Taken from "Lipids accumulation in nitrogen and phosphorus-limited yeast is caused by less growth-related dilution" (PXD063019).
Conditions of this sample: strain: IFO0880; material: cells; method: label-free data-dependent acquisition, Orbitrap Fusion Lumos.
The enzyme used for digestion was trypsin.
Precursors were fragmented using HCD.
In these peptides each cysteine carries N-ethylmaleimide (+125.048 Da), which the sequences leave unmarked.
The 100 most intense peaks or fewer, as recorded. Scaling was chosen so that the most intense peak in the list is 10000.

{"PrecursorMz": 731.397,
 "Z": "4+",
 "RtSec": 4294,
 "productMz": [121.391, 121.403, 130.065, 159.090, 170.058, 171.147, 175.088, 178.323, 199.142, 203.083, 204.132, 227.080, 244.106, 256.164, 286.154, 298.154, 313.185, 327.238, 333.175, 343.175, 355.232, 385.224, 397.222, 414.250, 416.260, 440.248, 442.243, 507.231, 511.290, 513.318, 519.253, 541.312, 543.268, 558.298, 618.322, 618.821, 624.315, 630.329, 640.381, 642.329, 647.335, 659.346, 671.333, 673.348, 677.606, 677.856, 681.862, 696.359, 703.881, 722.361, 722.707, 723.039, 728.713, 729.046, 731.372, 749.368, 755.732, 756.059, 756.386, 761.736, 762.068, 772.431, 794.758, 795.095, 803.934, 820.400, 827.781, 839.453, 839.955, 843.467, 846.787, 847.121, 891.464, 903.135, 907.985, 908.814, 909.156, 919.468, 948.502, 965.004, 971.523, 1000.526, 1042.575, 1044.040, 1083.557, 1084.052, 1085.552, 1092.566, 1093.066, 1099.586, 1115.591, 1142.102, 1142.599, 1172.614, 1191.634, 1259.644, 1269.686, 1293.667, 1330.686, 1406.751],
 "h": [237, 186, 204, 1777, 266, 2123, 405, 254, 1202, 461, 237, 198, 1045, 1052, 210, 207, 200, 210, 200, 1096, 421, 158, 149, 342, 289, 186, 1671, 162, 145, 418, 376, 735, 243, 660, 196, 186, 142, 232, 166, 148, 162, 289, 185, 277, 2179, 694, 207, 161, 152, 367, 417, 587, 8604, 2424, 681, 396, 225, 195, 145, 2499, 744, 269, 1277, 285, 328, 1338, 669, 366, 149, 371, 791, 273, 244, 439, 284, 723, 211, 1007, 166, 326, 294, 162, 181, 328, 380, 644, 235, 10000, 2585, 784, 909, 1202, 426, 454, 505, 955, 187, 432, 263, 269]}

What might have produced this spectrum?
VVWGVVVPSANHATVIGHGAQALQDLQR [secure]

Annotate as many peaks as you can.
W immonium 159.090; a2 171.147; b2 199.142; internal-WG 244.106; internal-GVV 256.164; y2-17 286.154; internal-QAL 313.185; internal-VWG 343.175; internal-GVVV 355.232; b3 385.224; a4 414.250; y3 416.260; b4 442.243; internal-PSANH 507.231; a5 513.318; b5 541.312; b6 640.381; y12(2+) 647.335; y5 659.346; y26(4+) 681.862; y20(3+) 696.359; y13(2+) 703.881; y21(3+) 728.713; y21(3+) iso1 729.046; y22(3+) 761.736; y22(3+) iso1 762.068; y6 772.431; y23(3+) 794.758; y23(3+) iso1 795.095; y15(2+) 803.934; y24(3+) 827.781; y16(2+) 839.453; y16(2+) iso1 839.955; y7 843.467; y25(3+) 846.787; y25(3+) iso1 847.121; y17(2+) 907.985; y26(3+) 908.814; y26(3+) iso1 909.156; y18(2+) 965.004; y8 971.523; y19(2+) 1000.526; y20(2+) 1044.040; y21-18(2+) 1083.557; y21-17(2+) 1084.052; y21(2+) 1092.566; y21(2+) iso1 1093.066; y10 1099.586; y22(2+) 1142.102; y22(2+) iso1 1142.599; y23(2+) 1191.634; y25(2+) 1269.686; y12 1293.667; y13 1406.751